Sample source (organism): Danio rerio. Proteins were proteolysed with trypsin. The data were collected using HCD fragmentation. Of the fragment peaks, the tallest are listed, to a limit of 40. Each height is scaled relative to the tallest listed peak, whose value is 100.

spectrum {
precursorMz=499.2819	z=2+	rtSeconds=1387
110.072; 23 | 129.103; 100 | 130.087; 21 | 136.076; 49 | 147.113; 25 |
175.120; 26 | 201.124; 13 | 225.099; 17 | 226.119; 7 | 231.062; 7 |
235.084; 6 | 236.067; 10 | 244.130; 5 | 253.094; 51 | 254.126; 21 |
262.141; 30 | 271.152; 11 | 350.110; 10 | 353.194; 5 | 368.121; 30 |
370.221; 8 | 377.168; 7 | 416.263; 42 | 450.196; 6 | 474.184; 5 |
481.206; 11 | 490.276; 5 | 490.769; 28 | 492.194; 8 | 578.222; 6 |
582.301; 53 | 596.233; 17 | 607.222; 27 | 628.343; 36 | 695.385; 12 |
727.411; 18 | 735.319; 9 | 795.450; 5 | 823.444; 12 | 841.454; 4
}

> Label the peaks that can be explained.
175.120  y1 +R
416.263  y3 +LQ
628.343  y5 +PD
727.411  y6 +V
271.152  b2 +NR
370.221  b3 +V
582.301  b5 +PD
695.385  b6 +L
823.444  b7 +Q
254.126  b2-NH3
353.194  b3-NH3
795.450  a7
490.276  parent-H2O 2+
490.769  parent-NH3 2+

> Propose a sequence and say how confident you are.
NRVPDLQR (confidence 0.99)